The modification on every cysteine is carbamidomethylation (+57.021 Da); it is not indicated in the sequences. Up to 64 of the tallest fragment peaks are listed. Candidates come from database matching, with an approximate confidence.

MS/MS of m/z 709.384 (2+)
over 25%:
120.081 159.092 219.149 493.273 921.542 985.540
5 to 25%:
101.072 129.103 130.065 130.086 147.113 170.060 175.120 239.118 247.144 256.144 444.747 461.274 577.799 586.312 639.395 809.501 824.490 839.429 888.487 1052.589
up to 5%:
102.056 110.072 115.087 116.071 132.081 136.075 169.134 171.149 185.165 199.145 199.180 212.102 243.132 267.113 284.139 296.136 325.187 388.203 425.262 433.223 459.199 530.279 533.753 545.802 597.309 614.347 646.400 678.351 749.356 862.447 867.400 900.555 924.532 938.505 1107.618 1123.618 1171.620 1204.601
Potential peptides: {"FVWPPIM[+15.9949]AAIEK": 0.90}
Modifications: oxidation on M7
Formula: C69H104N14O16S
Explained intensity: 76%
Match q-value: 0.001
Order not fixed by the main ion series: F1-V2, P5-I6, M7-E11
Ion assignments: 102.056 (E immonium); 120.081 (F immonium); 129.103 (y1-H2O); 130.086 (y1-NH3); 147.113 (y1); 159.092 (W immonium); 219.149 (a2); 243.132 (IE internal); 247.144 (b2); 256.144 (WP-CO internal); 284.139 (WP internal); 433.223 (b3); 444.747 (y8 2+); 461.274 (y9-CH4SO 2+); 493.273 (y9 2+); 530.279 (b4); 577.799 (y10-NH3 2+); 586.312 (y10 2+); 597.309 (PPIM[+15.9949]AA internal); 614.347 (y6-CH4SO); 678.351 (y6); 824.490 (y8-CH4SO); 888.487 (y8); 921.542 (y9-CH4SO); 985.540 (y9); 1107.618 (y10-CH4SO); 1171.620 (y10)

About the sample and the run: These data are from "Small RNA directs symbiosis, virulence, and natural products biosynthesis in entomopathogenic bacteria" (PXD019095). The sample was sourced from Photorhabdus laumondii. Proteins were subjected to digestion with trypsin. Instrument used: Q Exactive.